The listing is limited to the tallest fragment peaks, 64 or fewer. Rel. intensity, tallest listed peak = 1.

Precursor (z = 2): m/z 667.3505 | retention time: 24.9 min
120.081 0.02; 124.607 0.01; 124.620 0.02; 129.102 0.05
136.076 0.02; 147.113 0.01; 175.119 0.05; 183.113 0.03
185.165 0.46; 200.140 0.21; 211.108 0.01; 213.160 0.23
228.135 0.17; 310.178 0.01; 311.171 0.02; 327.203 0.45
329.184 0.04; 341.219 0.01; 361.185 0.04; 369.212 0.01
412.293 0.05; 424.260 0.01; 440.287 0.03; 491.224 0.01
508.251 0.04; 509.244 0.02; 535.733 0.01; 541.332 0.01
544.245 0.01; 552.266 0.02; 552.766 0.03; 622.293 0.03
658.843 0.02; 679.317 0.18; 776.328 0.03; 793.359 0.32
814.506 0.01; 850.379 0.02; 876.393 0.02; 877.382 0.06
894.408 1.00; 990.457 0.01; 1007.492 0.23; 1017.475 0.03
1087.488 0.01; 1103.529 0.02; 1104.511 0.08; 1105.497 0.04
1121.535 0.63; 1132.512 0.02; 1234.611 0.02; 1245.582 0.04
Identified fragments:
- y1 +R, 175.12
- y3 +GE, 361.19
- y4 +F, 508.25
- y5 +N, 622.29
- y6 +G, 679.32
- y7 +N, 793.36
- y8 +T, 894.41
- y9 +I, 1007.49
- y10 +N, 1121.54
- y11 +I, 1234.61
- b2 +VI, 213.16
- b3 +N, 327.20
- b4 +I, 440.29
- b5 +T, 541.33
- y4-NH3, 491.22
- y7-NH3, 776.33
- y8-H2O, 876.39
- y8-NH3, 877.38
- y9-NH3, 990.46
- y10-H2O, 1103.53
- y10-NH3, 1104.51
- y10-H2O++, 552.27
- b3-NH3, 310.18
- a2, 185.17
- a4, 412.29
- int IN-CO, 200.14
- int IN, 228.14
- int NIT-H2O, 311.17
- int NIT, 329.18
- int INI, 341.22
- immonium F, 120.08
- y10-H2O++ iso1, 552.77
Putative IDs:
1. VINITNGNFGER (99%)
PTMs: none; Chemical formula: C57H92N18O19; Monoisotopic mass: 1332.6786 Da; Matched intensity: 92%; Backbone bonds with an ion: 10 of 11; From protein: Aspartate aminotransferase (aspC, Q6M080); Residues: 84-95; Taxon: Methanococcus maripaludis; Measured neutral mass: 1332.686 Da; Order not fixed by the main ion series: G10-E11

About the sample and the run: Species listed for the study: Nitratidesulfovibrio vulgaris str. Hildenborough and Methanococcus maripaludis S2. Experimental condition: treatment: monoculture; material: whole cells; medium: CCMA medium, anaerobic, 37 °C; time: stationary phase. Cleaved with trypsin. Tandem mass spectra were obtained on Orbitrap Exploris 480 by means of HCD fragmentation.